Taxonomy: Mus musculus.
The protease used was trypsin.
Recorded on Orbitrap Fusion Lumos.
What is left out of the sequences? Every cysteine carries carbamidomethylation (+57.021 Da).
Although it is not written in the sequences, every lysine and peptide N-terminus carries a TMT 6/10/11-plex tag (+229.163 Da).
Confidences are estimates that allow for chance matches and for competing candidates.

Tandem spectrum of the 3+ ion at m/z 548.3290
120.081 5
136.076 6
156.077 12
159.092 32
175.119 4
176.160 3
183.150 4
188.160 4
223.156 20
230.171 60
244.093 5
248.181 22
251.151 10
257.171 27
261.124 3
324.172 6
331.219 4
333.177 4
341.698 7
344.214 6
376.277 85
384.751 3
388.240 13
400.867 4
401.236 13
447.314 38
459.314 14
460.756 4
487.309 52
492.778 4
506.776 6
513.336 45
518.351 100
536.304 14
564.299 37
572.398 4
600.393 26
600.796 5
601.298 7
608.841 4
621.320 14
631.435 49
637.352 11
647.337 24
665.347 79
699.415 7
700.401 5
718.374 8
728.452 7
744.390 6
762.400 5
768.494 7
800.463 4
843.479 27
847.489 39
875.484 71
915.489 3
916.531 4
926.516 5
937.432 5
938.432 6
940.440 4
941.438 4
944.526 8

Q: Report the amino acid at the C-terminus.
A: Lysine, i.e. K.

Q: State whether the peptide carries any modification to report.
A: No modification to report.

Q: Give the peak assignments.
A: 136.076: imm. Y; 223.156: internal-LH-CO; 230.171: cleaved tag; 251.151: internal-LH; 344.214: b1; 376.277: y1; 384.751: y5^2; 401.236: b2; 447.314: y2; 506.776: b7^2; 518.351: y3; 536.304: a3; 564.299: b3; 631.435: y4; 637.352: a4; 647.337: b4-H2O; 665.347: b4; 744.390: b5-H2O; 762.400: b5; 768.494: y5; 847.489: a6; 875.484: b6

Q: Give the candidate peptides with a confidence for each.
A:
* NGYTPLHIAAK - 0.99

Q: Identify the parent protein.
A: Ankyrin-1 (Ank1, Q02357), residues 597 to 607 (other genes whose proteins hold it: 2).